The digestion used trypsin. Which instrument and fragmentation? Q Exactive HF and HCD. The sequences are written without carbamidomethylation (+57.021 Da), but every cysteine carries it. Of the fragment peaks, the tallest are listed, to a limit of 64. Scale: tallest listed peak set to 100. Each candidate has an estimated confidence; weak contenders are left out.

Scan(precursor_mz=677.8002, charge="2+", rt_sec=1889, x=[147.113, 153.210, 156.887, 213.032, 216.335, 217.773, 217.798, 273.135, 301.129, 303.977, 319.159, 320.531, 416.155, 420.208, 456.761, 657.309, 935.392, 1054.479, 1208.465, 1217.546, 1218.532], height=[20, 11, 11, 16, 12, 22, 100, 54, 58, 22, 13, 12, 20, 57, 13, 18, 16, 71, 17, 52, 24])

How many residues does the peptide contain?
11 residues.

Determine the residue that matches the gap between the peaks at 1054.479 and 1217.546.
The difference is 163.067, which corresponds to tyrosine (Y), residue mass 163.063.

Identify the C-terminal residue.
The residue is lysine (K).

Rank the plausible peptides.
1. HYDLQYDTGDK	99%

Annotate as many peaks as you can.
147.113 -> y1, 273.135 -> a2, 301.129 -> b2, 319.159 -> y3, 416.155 -> b3, 420.208 -> y4, 657.309 -> b5, 935.392 -> b7, 1054.479 -> y9, 1208.465 -> b10, 1217.546 -> y10

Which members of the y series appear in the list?
y1, y3, y4, y9 and y10.

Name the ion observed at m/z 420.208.
The identity of the m/z 420.208 peak is y4: the last 4 residues (TGDK), charge 1+.

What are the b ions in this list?
b2, b3, b5, b7 and b10.

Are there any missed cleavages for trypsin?
The peptide contains none.